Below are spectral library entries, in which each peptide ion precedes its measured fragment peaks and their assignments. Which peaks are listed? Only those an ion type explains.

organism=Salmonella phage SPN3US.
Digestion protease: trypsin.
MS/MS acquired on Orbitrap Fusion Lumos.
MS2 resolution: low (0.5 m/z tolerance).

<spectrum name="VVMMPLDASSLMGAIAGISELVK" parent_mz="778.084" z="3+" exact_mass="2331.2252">
<ions>
<peak mz="104.07" intensity="0.29" assignment="imm M"/>
<peak mz="147.05" intensity="0.29" assignment="y1"/>
<peak mz="171.20" intensity="0.63" assignment="a2"/>
<peak mz="199.13" intensity="0.87" assignment="b2"/>
<peak mz="246.19" intensity="0.20" assignment="y2"/>
<peak mz="330.21" intensity="0.94" assignment="b3"/>
<peak mz="359.23" intensity="0.18" assignment="y3"/>
<peak mz="461.15" intensity="0.18" assignment="b4"/>
<peak mz="488.30" intensity="0.17" assignment="y4"/>
<peak mz="575.29" intensity="0.37" assignment="y5"/>
<peak mz="688.37" intensity="0.19" assignment="y6"/>
<peak mz="745.37" intensity="1.00" assignment="y7"/>
<peak mz="746.35" intensity="0.41" assignment="y7 13C"/>
<peak mz="816.38" intensity="0.95" assignment="y8"/>
<peak mz="817.42" intensity="0.41" assignment="y8 13C"/>
<peak mz="929.41" intensity="0.31" assignment="y9"/>
<peak mz="930.45" intensity="0.17" assignment="y9 13C"/>
<peak mz="1013.39" intensity="0.17" assignment="b10-H2O"/>
<peak mz="1057.51" intensity="0.42" assignment="y11"/>
<peak mz="1058.50" intensity="0.27" assignment="y11 13C"/>
</ions>
</spectrum>
Certainty: 99%

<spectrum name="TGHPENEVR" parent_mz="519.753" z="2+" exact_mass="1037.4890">
<ions>
<peak mz="110.10" intensity="0.39" assignment="imm H"/>
<peak mz="175.23" intensity="0.07" assignment="y1"/>
<peak mz="268.15" intensity="0.03" assignment="a3"/>
<peak mz="274.18" intensity="0.12" assignment="y2"/>
<peak mz="278.21" intensity="0.09" assignment="b3-H2O"/>
<peak mz="296.16" intensity="0.44" assignment="b3"/>
<peak mz="372.21" intensity="0.07" assignment="y6++"/>
<peak mz="431.69" intensity="0.09" assignment="y7-H2O++"/>
<peak mz="440.74" intensity="0.22" assignment="y7++"/>
<peak mz="469.35" intensity="0.02" assignment="y8++"/>
<peak mz="510.86" intensity="0.08" assignment="prec-H2O++"/>
<peak mz="517.32" intensity="0.04" assignment="y4"/>
<peak mz="646.35" intensity="0.04" assignment="y5"/>
<peak mz="726.33" intensity="0.02" assignment="y6-NH3"/>
<peak mz="743.42" intensity="1.00" assignment="y6"/>
<peak mz="744.37" intensity="0.05" assignment="y6 13C"/>
<peak mz="765.27" intensity="0.03" assignment="b7"/>
</ions>
</spectrum>
Certainty: 99%

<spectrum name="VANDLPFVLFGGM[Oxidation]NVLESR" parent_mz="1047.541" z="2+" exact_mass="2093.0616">
<ions>
<peak mz="120.05" intensity="0.34" assignment="imm F"/>
<peak mz="143.24" intensity="0.27" assignment="a2"/>
<peak mz="171.12" intensity="0.50" assignment="b2"/>
<peak mz="175.19" intensity="0.56" assignment="y1"/>
<peak mz="262.16" intensity="0.68" assignment="y2"/>
<peak mz="285.16" intensity="0.30" assignment="b3"/>
<peak mz="373.20" intensity="0.28" assignment="y3-H2O"/>
<peak mz="391.20" intensity="0.35" assignment="y3"/>
<peak mz="400.13" intensity="1.00" assignment="b4"/>
<peak mz="401.19" intensity="0.26" assignment="b4 13C"/>
<peak mz="504.27" intensity="0.30" assignment="y4"/>
<peak mz="513.30" intensity="0.27" assignment="b5"/>
<peak mz="978.37" intensity="0.42" assignment="y9"/>
<peak mz="1125.42" intensity="0.37" assignment="y10"/>
<peak mz="1238.54" intensity="0.26" assignment="y11"/>
</ions>
</spectrum>
Certainty: 99%

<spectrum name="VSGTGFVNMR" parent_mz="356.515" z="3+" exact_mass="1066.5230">
<ions>
<peak mz="120.17" intensity="0.90" assignment="imm F"/>
<peak mz="158.11" intensity="0.19" assignment="y1-NH3"/>
<peak mz="175.15" intensity="0.66" assignment="y1"/>
<peak mz="187.21" intensity="0.08" assignment="b2"/>
<peak mz="288.21" intensity="0.33" assignment="y2-H2O"/>
<peak mz="306.22" intensity="0.25" assignment="y2"/>
<peak mz="317.19" intensity="0.10" assignment="a4"/>
<peak mz="345.16" intensity="0.07" assignment="b4"/>
<peak mz="384.20" intensity="0.20" assignment="b5-H2O"/>
<peak mz="403.18" intensity="0.28" assignment="y3-NH3"/>
<peak mz="420.19" intensity="1.00" assignment="y3"/>
<peak mz="421.20" intensity="0.11" assignment="y3 13C"/>
<peak mz="519.20" intensity="0.47" assignment="y4"/>
<peak mz="531.21" intensity="0.16" assignment="b6-H2O"/>
<peak mz="666.38" intensity="0.08" assignment="y5"/>
</ions>
</spectrum>
Certainty: 99%

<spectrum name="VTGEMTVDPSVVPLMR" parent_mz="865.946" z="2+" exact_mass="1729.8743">
<ions>
<peak mz="173.21" intensity="0.11" assignment="a2"/>
<peak mz="175.09" intensity="0.18" assignment="y1"/>
<peak mz="183.08" intensity="0.09" assignment="b2-H2O"/>
<peak mz="201.12" intensity="0.18" assignment="b2"/>
<peak mz="240.13" intensity="0.11" assignment="b3-H2O"/>
<peak mz="288.16" intensity="0.18" assignment="y2-H2O"/>
<peak mz="387.26" intensity="0.14" assignment="b4"/>
<peak mz="401.21" intensity="0.10" assignment="y3-H2O"/>
<peak mz="419.14" intensity="0.14" assignment="y3"/>
<peak mz="516.29" intensity="0.30" assignment="y4"/>
<peak mz="601.32" intensity="0.11" assignment="b6-H2O"/>
<peak mz="615.36" intensity="0.12" assignment="y5"/>
<peak mz="801.35" intensity="0.08" assignment="y7"/>
<peak mz="833.49" intensity="0.08" assignment="b8"/>
<peak mz="898.50" intensity="1.00" assignment="y8"/>
<peak mz="899.47" intensity="0.21" assignment="y8 13C"/>
<peak mz="1013.57" intensity="0.40" assignment="y9"/>
<peak mz="1014.56" intensity="0.08" assignment="y9 13C"/>
<peak mz="1112.67" intensity="0.11" assignment="y10"/>
<peak mz="1213.59" intensity="0.13" assignment="y11"/>
</ions>
</spectrum>
Certainty: 99%